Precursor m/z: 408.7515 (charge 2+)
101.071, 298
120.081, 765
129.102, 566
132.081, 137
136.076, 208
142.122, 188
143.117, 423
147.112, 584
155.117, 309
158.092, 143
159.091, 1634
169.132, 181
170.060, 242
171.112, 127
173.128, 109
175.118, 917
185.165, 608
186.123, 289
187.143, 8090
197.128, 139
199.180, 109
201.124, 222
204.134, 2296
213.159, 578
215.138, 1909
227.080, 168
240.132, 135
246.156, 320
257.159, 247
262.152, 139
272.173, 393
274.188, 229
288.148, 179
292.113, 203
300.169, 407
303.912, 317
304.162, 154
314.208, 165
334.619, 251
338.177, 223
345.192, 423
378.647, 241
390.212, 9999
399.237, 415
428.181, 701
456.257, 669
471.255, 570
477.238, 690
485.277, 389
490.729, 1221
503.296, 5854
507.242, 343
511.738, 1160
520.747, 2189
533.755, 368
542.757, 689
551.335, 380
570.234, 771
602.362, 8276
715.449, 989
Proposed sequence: TLVLWGK (very strong)
Modified residues: none | Formula: C40H65N9O9 | Cleavages seen: 6 of 6 | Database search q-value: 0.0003 | Protein: Radial spoke head protein 9 homolog (PPAR00522_LOCUS14047, A0A7S0V3D7)
Assigned peaks: 147.112 = y1, 204.134 = y2, 390.212 = y3, 503.296 = y4, 602.362 = y5, 715.449 = y6, 215.138 = b2, 314.208 = b3, 129.102 = y1-H2O, 186.123 = y2-H2O, 197.128 = b2-H2O, 187.143 = a2, 185.165 = int LV-CO, 213.159 = int LV, 272.173 = int LW-CO, 300.169 = int LW, 399.237 = int VLW, 456.257 = int VLWG, 159.091 = Imm-W

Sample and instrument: The origin of the sample is Polytomella sp. SAG 198.80. Total cell proteins stacked in 12% SDS-PAGE, in-gel trypsin digestion; nanoLC-MS/MS on Ultimate 3000 RSLCnano with C18 column (80 min gradient) and Q Exactive HF; label-free MS1 quantification. Experimental condition: strain: SAG 198.80; material: cells; medium: HBP medium with butyrate (1 gC/L); time: exponential growth phase. Digestion protease: trypsin. The instrument used was Q Exactive HF.